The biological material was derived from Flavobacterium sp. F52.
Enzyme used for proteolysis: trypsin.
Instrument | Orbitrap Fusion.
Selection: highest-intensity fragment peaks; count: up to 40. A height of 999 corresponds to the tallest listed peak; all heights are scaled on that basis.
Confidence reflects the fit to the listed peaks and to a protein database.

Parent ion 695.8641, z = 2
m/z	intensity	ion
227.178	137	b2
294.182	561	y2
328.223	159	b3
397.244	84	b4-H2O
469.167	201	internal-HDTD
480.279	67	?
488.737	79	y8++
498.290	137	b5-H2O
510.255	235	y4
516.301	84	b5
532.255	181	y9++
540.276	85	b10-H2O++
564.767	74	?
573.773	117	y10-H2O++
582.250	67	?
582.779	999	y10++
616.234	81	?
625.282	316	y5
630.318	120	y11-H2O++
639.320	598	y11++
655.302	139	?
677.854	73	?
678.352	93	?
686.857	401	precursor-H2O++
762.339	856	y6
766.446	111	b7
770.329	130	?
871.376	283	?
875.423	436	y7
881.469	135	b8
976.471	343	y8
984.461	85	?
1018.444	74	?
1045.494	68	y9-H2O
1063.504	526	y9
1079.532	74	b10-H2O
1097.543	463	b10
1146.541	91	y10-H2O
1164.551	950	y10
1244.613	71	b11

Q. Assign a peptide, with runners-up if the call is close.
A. LLTSTLHDTDFK
P(correct): 0.99

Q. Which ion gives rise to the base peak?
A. The m/z 582.779 peak is y10++, meaning the last 10 residues (TSTLHDTDFK), charge 2+.

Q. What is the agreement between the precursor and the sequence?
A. The calculated m/z is 695.8643, so the error is -0.3 ppm.

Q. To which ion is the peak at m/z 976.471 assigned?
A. m/z 976.471 corresponds to y8, i.e. the last 8 residues (TLHDTDFK), charge 1+.

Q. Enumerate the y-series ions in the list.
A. y2, y4, y5, y6, y7, y8, y9, y10 and y11.